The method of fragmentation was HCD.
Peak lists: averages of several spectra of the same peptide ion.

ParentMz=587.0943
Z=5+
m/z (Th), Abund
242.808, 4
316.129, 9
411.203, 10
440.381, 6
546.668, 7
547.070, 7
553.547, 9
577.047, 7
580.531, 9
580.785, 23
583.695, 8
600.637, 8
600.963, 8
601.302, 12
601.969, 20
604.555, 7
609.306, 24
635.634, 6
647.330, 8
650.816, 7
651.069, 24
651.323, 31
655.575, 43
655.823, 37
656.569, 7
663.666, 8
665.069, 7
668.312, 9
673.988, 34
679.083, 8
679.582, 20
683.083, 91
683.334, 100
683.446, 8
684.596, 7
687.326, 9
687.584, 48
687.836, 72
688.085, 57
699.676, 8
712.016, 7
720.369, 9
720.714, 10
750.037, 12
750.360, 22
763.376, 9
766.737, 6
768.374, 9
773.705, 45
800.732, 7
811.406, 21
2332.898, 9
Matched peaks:
768.374,y18^3+
750.360,y12-NH3^2+
583.695,prec-NH3^5+
First choice: ALEW[Oxidation]LADIWWDDKKHYNPSLK[Oxidation]DR [0.15] / ALEWLADIWW[Oxidation]DDKKHYNPSLK[Oxidation]DR [0.15] / ALEWLADIW[Oxidation]WDDKKHYNPSLK[Oxidation]DR [0.15] / ALEWLADIWWDDKKH[Oxidation]YNPSLK[Oxidation]DR [0.05] / another sequence or form [0.50]
These differ only in where the modification sits.